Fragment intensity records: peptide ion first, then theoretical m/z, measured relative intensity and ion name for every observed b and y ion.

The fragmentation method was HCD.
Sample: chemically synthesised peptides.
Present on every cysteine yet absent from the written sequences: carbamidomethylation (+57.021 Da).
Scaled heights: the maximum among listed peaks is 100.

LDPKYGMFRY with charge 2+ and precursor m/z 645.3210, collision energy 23
(182.081,2) [y1]  (229.118,1) [b2]  (454.266,1) [b4]  (482.739,2) [y7(2+)]  (485.251,1) [y3]
(531.266,100) [y8(2+)]  (554.784,2) [b9(2+)]  (588.779,3) [y9(2+)]  (617.329,1) [b5]  (673.313,4) [y5]
(836.376,11) [y6]  (964.471,1) [y7]  (1061.524,4) [y8]  (1108.561,1) [b9]

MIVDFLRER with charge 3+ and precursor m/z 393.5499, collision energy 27
(175.119,5) [y1]  (230.635,1) [y3(2+)]  (245.132,4) [b2]  (287.177,1) [y4(2+)]  (304.162,1) [y2]
(344.200,1) [b3]  (360.711,34) [y5(2+)]  (418.225,9) [y6(2+)]  (460.263,1) [y3]  (467.759,100) [y7(2+)]
(524.301,61) [y8(2+)]  (573.347,1) [y4]  (720.415,1) [y5]  (835.442,1) [y6]  (875.481,1) [b7]
(934.510,1) [y7]

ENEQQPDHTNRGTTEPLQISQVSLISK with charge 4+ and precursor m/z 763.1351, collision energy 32
(147.113,6) [y1]  (234.145,38) [y2]  (244.093,7) [b2]  (347.229,22) [y3]  (373.135,8) [b3]
(387.740,1) [y7(2+)]  (431.256,3) [y8(2+)]  (460.313,12) [y4]  (487.798,1) [y9(2+)]  (501.194,6) [b4]
(547.345,46) [y5]  (579.919,2) [b15(3+)]  (629.253,10) [b5]  (646.413,43) [y6]  (656.895,2) [y12(2+)]
(675.295,3) [b11(2+)]  (692.651,2) [b18(3+)]  (754.330,4) [b13(2+)]  (774.472,25) [y7]  (804.854,8) [b14(2+)]
(861.504,93) [y8]  (869.375,100) [b15(2+)]  (917.901,27) [b16(2+)]  (974.443,42) [b17(2+)]  (974.588,30) [y9]
(978.391,2) [b8]  (1038.473,50) [b18(2+)]  (1095.015,4) [b19(2+)]  (1102.647,14) [y10]  (1138.531,3) [b20(2+)]
(1202.560,1) [b21(2+)]  (1737.742,4) [b15]

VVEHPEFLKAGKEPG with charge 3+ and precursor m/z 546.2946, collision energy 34
(173.092,100) [y2]  (199.144,23) [b2]  (302.135,6) [y3]  (328.187,4) [b3]  (343.695,6) [y7(2+)]
(400.237,2) [y8(2+)]  (430.230,2) [y4]  (465.246,16) [b4]  (473.771,3) [y9(2+)]  (487.251,14) [y5]
(538.293,3) [y10(2+)]  (558.288,16) [y6]  (586.819,32) [y11(2+)]  (655.349,16) [y12(2+)]  (668.375,7) [b12(2+)]
(686.383,18) [y7]  (691.341,7) [b6]  (719.870,12) [y13(2+)]  (732.896,8) [b13(2+)]  (769.404,7) [y14(2+)]
(799.467,3) [y8]  (838.409,12) [b7]  (946.536,4) [y9]  (951.493,7) [b8]  (1075.578,2) [y10]
(1172.631,17) [y11]

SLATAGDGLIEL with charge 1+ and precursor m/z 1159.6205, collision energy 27
(201.123,3) [b2]  (261.145,2) [y2]  (272.160,6) [b3]  (373.208,10) [b4]  (374.229,9) [y3]
(444.245,11) [b5]  (501.267,5) [b6]  (544.334,2) [y5]  (616.294,22) [b7]  (659.361,2) [y6]
(673.315,42) [b8]  (716.383,18) [y7]  (786.399,100) [b9]  (787.420,11) [y8]  (888.467,10) [y9]
(899.483,40) [b10]  (959.504,5) [y10]  (1028.526,26) [b11]

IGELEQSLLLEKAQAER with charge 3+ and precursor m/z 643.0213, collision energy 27
(171.113,17) [b2]  (175.119,3) [y1]  (300.155,27) [b3]  (304.162,1) [y2]  (351.698,2) [y6(2+)]
(375.199,2) [y3]  (413.239,7) [b4]  (416.220,2) [y7(2+)]  (472.762,6) [y8(2+)]  (503.257,3) [y4]
(529.304,6) [y9(2+)]  (542.282,4) [b5]  (574.294,7) [y5]  (585.846,5) [y10(2+)]  (629.362,16) [y11(2+)]
(670.341,2) [b6]  (693.391,28) [y12(2+)]  (702.389,5) [y6]  (757.373,1) [b7]  (757.912,54) [y13(2+)]
(814.454,43) [y14(2+)]  (831.432,8) [y7]  (870.457,6) [b8]  (878.976,27) [y15(2+)]  (907.486,100) [y16(2+)]
(944.516,6) [y8]  (983.541,2) [b9]  (1057.600,5) [y9]  (1170.684,2) [y10]  (1257.716,2) [y11]

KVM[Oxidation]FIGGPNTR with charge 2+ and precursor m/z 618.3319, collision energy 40
(175.119,100) [y1]  (276.167,5) [y2]  (301.156,5) [y6(2+)]  (487.262,5) [y4]  (544.284,7) [y5]
(601.305,51) [y6]  (714.389,19) [y7]  (861.458,26) [y8]  (1008.493,5) [y9]  (1107.562,13) [y10]